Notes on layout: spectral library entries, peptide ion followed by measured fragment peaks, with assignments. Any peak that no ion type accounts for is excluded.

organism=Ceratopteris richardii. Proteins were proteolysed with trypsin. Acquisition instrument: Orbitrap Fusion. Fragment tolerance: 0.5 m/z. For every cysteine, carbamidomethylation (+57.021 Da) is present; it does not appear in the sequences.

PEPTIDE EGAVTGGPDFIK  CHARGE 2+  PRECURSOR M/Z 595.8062
257.97	72	b3+
260.04	46	y2+
339.08	115	b4-H2O+
357.04	129	b4+
358.07	36	b4+ M+1
417.64	35	y8++
440.09	367	b5-H2O+
458.10	124	b5+
467.14	57	y9++
497.07	58	b6-H2O+
515.04	45	b6+
554.16	46	b7-H2O+
586.44	445	p-H2O++
619.18	95	y5+
676.17	210	y6+
677.20	97	y6+ M+1
733.21	902	y7+
734.19	412	y7+ M+1
784.14	32	b9+
816.18	98	y8-H2O+
817.10	54	y8-H2O+ M+1
834.22	999	y8+
835.20	463	y8+ M+1
913.15	69	b10-H2O+
915.31	41	y9-H2O+
931.20	41	b10+
933.27	198	y9+
934.23	98	y9+ M+1
Est. probability: 0.99

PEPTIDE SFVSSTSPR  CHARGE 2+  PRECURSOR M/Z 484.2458
207.11	257	a2+
235.15	615	b2+
334.14	324	b3+
359.15	145	y3+
421.22	178	b4+
440.67	103	y8++
460.10	144	y4+
475.37	582	p-H2O++
508.05	85	b5+
547.21	149	y5+
591.26	104	b6-H2O+
609.28	64	b6+
634.27	886	y6+
635.37	454	y6+ M+1
678.33	69	b7-H2O+
733.33	999	y7+
734.43	158	y7+ M+1
Est. probability: 0.99

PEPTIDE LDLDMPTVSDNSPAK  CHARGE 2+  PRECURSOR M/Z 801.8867
457.11	80	b4+
588.07	291	b5+
589.12	127	b5+ M+1
631.14	111	y6+
687.90	188	y13++
718.22	192	y7+
719.28	72	y7+ M+1
792.85	273	p-H2O++
793.73	362	p-NH3++
817.19	86	y8+
885.07	113	b8+
1015.26	999	y10+
1016.24	673	y10+ M+1
1087.50	63	b10+
1146.33	199	y11+
1147.29	68	y11+ M+1
1261.23	95	y12+
1262.30	65	y12+ M+1
Est. probability: 0.99